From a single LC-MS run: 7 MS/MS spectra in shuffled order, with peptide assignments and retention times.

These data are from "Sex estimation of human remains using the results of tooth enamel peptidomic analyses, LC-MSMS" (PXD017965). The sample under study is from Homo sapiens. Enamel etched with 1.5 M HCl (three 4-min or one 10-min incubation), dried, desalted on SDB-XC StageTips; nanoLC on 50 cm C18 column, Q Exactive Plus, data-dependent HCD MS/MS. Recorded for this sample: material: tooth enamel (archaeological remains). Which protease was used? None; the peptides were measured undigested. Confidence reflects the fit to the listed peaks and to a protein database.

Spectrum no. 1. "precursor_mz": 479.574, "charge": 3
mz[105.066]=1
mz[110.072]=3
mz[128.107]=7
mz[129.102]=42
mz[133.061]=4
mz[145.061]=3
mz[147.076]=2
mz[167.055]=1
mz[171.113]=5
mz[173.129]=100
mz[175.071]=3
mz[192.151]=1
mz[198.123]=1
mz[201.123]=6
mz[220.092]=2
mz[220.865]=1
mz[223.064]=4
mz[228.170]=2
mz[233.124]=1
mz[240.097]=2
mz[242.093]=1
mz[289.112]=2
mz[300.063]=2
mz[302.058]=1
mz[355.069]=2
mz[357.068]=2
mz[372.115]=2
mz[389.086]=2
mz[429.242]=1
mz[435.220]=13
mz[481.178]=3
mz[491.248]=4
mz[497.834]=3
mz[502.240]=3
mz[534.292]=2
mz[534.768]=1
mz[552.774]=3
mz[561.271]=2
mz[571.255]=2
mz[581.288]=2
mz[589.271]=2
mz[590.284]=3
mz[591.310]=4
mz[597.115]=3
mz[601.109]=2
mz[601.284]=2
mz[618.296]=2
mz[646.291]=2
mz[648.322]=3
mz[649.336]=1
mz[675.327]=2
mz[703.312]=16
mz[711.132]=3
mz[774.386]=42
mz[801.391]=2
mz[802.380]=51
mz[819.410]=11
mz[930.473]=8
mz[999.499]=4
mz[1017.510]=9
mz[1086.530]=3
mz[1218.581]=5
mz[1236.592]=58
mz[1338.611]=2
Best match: SIGGRGSSSGGVKSSGG [0.99]
Peak labels: 133.061: y2 | 145.061: GS internal | 147.076: SS-CO internal | 171.113: IG internal | 173.129: a2 | 175.071: SS internal | 201.123: b2 | 220.092: y3 | 228.170: VK internal | 289.112: y4-H2O | 435.220: y5 | 534.292: y6 | 552.774: y13-H2O++ | 581.288: y14-H2O++ | 590.284: y14++ | 591.310: y7 | 648.322: y8 | 1218.581: y15-H2O | 1236.592: y15
Elution time: 23.7 minutes

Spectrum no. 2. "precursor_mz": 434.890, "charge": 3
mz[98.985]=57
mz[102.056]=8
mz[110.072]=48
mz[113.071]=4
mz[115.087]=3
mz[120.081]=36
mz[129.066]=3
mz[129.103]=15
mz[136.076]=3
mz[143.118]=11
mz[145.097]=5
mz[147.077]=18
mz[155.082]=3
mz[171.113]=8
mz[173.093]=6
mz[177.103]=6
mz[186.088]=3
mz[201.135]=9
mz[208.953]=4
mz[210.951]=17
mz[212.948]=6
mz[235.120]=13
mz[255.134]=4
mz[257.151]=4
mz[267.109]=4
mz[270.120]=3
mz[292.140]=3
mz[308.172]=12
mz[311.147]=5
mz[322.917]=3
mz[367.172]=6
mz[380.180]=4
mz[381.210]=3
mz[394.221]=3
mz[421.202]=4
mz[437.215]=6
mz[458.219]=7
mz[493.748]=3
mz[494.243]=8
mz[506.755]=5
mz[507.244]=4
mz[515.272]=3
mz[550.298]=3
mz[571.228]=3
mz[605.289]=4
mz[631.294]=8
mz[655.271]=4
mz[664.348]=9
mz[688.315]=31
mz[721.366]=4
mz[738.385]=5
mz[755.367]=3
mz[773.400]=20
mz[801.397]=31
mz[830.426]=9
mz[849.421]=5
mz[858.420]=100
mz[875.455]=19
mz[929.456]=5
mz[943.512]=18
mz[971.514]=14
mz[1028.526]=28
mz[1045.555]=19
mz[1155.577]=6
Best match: VAHEINHGIGQAG [0.99]
Peak labels: 102.056: imm(E) | 110.072: imm(H) | 129.066: y2-H2O | 143.118: a2 | 147.077: y2 | 171.113: b2 | 186.088: GQ internal | 267.109: HE internal | 308.172: b3 | 421.202: b8-NH3++ | 437.215: b4 | 550.298: b5 | 664.348: b6 | 801.397: b7 | 830.426: a8 | 849.421: y9-NH3 | 858.420: b8 | 943.512: a9 | 971.514: b9 | 1028.526: b10
Elution time: 30.6 minutes

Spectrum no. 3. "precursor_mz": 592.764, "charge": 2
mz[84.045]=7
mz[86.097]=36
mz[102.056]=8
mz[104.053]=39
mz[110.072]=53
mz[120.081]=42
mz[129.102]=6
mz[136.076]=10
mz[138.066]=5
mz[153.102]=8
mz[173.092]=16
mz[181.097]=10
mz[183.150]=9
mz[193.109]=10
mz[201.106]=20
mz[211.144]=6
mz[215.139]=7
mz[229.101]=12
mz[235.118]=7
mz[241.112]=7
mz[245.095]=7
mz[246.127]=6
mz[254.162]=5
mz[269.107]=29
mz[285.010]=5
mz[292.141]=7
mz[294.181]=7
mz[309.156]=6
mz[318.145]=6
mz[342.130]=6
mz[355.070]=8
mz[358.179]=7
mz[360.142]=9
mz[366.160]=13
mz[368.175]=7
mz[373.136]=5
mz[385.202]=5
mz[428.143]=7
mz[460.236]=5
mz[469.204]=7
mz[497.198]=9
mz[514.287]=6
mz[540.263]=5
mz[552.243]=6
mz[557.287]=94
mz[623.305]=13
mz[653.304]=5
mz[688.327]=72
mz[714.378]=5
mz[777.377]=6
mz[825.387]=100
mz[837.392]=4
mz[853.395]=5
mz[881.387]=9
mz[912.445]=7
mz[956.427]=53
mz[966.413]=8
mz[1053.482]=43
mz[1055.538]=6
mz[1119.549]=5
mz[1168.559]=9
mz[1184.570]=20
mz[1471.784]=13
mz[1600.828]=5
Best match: MPMHMPRMPG [0.99]
Peak labels: 104.053: imm(M) | 110.072: imm(H) | 173.092: y2 | 201.106: a2 | 229.101: b2 | 241.112: MH-CO internal | 254.162: PR internal | 269.107: MH internal | 342.130: b3-H2O | 360.142: b3 | 366.160: PMH internal | 385.202: MPR internal | 460.236: y4 | 469.204: a4 | 497.198: b4 | 540.263: y5-NH3 | 557.287: y5 | 688.327: y6 | 825.387: y7 | 853.395: a7 | 881.387: b7 | 956.427: y8 | 1053.482: y9
Elution time: 49.2 minutes

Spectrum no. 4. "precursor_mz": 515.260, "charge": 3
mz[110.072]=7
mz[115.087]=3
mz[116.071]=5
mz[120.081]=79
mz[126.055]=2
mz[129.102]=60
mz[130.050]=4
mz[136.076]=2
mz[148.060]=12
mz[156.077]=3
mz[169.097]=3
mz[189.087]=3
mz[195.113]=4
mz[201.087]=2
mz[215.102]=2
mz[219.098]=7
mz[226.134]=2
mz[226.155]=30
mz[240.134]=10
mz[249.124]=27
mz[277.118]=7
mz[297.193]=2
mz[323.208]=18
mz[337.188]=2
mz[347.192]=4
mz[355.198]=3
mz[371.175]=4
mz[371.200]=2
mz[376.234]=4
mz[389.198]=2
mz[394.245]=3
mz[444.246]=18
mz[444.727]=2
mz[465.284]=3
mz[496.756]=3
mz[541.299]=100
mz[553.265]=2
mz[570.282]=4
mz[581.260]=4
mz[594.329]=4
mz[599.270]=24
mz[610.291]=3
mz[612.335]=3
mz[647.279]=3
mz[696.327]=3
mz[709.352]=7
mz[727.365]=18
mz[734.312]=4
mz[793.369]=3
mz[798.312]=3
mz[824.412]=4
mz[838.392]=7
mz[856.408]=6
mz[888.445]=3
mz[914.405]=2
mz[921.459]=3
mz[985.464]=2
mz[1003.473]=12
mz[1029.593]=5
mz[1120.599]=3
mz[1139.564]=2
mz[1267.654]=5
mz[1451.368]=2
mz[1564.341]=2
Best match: FEKPKEEDPPKAE [0.99]
Peak labels: 120.081: imm(F) | 130.050: y1-H2O | 148.060: y1 | 195.113: PP internal | 201.087: y2-H2O | 219.098: y2 | 226.155: KP internal | 249.124: a2 | 277.118: b2 | 297.193: PKA internal | 323.208: PPK internal | 337.188: EKP-H2O internal | 347.192: y3 | 355.198: EKP internal | 371.200: b6-H2O++ | 394.245: PPKA internal | 444.246: y4 | 444.727: b7++ | 541.299: y5 | 570.282: y10++ | 599.270: PKEED internal | 888.445: b7 | 914.405: y8 | 985.464: b8-H2O | 1003.473: b8 | 1139.564: y10 | 1267.654: y11
Elution time: 27.3 minutes

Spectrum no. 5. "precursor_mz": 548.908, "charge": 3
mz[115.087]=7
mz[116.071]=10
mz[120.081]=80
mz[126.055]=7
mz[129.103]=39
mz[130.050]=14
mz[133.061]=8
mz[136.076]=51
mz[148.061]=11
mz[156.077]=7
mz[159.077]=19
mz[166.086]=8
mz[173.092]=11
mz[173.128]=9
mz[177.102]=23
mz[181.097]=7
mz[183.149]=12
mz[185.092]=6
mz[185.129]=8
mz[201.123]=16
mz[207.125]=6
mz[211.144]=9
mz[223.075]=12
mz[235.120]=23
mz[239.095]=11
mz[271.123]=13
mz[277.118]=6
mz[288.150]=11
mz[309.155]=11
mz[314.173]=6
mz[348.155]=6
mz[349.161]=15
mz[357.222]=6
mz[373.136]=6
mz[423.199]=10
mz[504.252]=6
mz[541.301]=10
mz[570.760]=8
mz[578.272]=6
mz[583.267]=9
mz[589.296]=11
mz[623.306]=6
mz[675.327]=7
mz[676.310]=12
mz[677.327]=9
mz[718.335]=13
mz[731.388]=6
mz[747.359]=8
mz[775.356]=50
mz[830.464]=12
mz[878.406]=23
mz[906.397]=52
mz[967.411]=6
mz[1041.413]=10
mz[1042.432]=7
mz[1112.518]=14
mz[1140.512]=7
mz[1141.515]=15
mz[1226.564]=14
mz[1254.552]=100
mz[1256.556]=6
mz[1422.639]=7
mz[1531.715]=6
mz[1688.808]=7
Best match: MRPGFEGMPHNPAM[Oxidation]G [0.99]
Peak labels: 120.081: imm(F) | 159.077: y2-CH4SO | 223.075: y2 | 271.123: b2-NH3 | 288.150: b2 | 349.161: PHN internal | 570.760: b10++ | 578.272: y6-CH4SO | 589.296: b5 | 675.327: y7-CH4SO | 676.310: b12++ | 718.335: b6 | 747.359: a7 | 775.356: b7 | 878.406: a8 | 906.397: b8 | 1112.518: a10 | 1140.512: b10 | 1226.564: a11 | 1254.552: b11 | 1422.639: b13
Elution time: 44.2 minutes

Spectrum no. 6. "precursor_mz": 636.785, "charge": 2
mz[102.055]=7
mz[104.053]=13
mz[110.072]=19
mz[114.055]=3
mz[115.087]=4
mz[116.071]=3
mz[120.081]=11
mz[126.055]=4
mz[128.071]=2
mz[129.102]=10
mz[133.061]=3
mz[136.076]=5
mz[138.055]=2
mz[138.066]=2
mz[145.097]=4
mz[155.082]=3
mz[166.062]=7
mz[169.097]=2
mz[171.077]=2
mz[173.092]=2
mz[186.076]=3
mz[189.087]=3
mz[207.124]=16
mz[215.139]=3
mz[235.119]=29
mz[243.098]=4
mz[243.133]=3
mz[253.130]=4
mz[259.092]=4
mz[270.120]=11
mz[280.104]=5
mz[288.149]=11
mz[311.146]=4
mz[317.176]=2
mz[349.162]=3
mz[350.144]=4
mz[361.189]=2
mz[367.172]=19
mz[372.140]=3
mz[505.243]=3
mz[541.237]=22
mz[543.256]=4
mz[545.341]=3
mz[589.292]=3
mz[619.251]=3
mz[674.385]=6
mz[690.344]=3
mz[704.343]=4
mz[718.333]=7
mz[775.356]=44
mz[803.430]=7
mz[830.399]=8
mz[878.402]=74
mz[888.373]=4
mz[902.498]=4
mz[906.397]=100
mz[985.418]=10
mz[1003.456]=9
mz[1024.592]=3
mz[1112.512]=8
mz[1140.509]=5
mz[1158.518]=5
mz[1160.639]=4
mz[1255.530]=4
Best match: MRPGFEGMPHN [0.99]
Peak labels: 102.055: imm(E) | 104.053: imm(M) | 110.072: imm(H) | 120.081: imm(F) | 133.061: y1 | 155.082: PG internal | 207.124: PH-CO internal | 235.119: PH internal | 270.120: y2 | 288.149: b2 | 349.162: y3-H2O | 350.144: y3-NH3 | 367.172: y3 | 589.292: b5 | 619.251: PGFEGM internal | 690.344: a6 | 718.333: b6 | 775.356: b7 | 878.402: a8 | 888.373: y8 | 906.397: b8 | 985.418: y9 | 1003.456: b9 | 1112.512: a10 | 1140.509: b10
Elution time: 41.6 minutes

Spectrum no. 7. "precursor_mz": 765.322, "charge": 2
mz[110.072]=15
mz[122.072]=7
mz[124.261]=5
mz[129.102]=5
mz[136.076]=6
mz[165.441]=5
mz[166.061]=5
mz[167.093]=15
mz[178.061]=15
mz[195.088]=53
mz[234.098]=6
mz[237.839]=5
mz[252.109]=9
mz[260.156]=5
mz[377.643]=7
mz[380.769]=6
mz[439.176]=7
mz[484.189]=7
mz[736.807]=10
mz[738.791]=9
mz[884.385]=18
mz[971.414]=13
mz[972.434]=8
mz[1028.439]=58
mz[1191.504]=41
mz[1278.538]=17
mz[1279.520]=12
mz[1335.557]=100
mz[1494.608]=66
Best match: GHGSYGSGSSSGGYRGG [0.99]
Peak labels: 110.072: imm(H) | 136.076: imm(Y) | 167.093: a2 | 195.088: b2 | 234.098: b3-H2O | 252.109: b3 | 439.176: b10++ | 484.189: b5-H2O | 736.807: y16++ | 884.385: y10 | 971.414: y11 | 1028.439: y12 | 1191.504: y13 | 1278.538: y14 | 1335.557: y15
Elution time: 25.8 minutes